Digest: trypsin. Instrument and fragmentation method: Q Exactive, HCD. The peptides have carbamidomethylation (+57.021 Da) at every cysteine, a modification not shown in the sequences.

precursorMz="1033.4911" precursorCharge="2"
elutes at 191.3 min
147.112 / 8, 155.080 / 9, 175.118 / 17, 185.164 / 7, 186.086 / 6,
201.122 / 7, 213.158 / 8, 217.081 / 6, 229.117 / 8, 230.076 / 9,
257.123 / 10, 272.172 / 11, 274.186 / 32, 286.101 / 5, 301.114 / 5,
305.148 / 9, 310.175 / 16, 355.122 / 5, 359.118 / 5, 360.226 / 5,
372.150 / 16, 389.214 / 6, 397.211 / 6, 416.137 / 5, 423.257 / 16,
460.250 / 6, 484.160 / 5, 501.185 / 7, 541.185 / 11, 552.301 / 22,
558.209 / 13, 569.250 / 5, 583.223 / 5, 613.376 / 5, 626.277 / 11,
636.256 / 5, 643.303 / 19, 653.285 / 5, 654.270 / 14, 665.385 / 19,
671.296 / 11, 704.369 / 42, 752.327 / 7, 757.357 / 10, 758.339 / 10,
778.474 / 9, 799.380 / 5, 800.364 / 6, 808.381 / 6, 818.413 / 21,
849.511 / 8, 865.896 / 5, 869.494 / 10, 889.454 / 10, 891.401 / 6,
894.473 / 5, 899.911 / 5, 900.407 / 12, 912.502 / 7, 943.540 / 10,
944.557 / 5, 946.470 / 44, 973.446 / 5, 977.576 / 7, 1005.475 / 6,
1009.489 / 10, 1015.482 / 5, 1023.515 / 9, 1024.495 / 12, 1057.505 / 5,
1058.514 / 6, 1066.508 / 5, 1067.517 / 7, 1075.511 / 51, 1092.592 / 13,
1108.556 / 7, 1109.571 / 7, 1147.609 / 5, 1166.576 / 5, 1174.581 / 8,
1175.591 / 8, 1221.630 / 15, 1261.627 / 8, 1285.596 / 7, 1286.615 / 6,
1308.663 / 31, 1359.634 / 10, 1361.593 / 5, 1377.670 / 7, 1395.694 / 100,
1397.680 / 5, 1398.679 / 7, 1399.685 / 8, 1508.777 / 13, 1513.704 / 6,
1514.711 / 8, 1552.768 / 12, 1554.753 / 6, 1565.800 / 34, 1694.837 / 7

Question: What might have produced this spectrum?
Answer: AANDEGISSEDQALLELYK
Estimated probability: 0.99
Lower-ranked matches: none

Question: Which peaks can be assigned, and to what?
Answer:
147.112: y1
186.086: internal AN
201.122: internal IS
217.081: internal SE
230.076: internal ND
257.123: b3
301.114: internal AND
310.175: y2
355.122: b4-NH3
359.118: internal NDE
372.150: b4
416.137: internal NDEG
423.257: y3
484.160: b5-NH3
541.185: b6-NH3
552.301: y4
558.209: b6
643.303: a7
653.285: b7-H2O
654.270: b7-NH3
665.385: y5
671.296: b7
778.474: y6
849.511: y7
1024.495: p-H2O²⁺
1092.592: y9
1221.630: y10
1308.663: y11
1395.694: y12
1508.777: y13
1565.800: y14
1694.837: y15

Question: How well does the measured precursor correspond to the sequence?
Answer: Using the theoretical m/z of 1033.4998, one obtains an error of -8.5 ppm.

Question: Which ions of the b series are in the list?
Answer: b3, b4, b6 and b7.